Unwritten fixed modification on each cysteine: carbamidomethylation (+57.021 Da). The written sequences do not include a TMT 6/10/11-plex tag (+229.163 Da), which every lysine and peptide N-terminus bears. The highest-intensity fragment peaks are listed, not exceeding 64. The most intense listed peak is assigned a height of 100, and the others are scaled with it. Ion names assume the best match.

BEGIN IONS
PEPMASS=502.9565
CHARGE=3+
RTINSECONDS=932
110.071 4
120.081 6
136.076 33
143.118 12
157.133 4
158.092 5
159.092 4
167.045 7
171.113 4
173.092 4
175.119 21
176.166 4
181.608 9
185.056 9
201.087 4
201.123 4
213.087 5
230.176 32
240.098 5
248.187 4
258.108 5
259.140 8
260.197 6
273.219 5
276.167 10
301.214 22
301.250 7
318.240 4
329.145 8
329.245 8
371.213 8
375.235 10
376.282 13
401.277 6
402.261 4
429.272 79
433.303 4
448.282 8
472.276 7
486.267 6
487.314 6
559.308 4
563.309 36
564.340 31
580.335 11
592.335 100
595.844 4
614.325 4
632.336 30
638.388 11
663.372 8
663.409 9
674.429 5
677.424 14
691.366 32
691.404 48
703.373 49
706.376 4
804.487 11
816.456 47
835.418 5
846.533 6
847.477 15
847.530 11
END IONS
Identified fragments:
175.119  y1 +R
276.167  y2 +T
375.235  y3 +V
632.336  y5 +EQ
703.373  y6 +A
816.456  y7 +L
691.404  b4
804.487  b5 +L
158.092  y1-NH3
259.140  y2-NH3
486.267  y4-NH3
614.325  y5-H2O
173.092  AE-CO internal
201.087  AE internal
201.123  VT internal
240.098  EQ-H2O internal
258.108  EQ internal
329.145  AEQ internal
136.076  Y immonium
Candidate: AQYVLAEQVTR
Chance of being right: 0.99
Modified residues: only the fixed ones; Chemical formula: C64[13C]4H112N17[15N]O20; Precursor error: +4.8 ppm; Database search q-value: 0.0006; Source protein: Tyrosine--tRNA ligase (tyrS, P0AGK0); Residues: 299-309; Organism: Escherichia coli

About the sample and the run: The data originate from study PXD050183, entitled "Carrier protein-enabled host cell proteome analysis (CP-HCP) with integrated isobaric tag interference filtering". organism=Escherichia coli. Sample conditions: strain: DH5-alpha; material: cell lysate digest; medium: LB broth. Digestion enzyme: trypsin. Fragmentation: HCD; instrument: Orbitrap Fusion.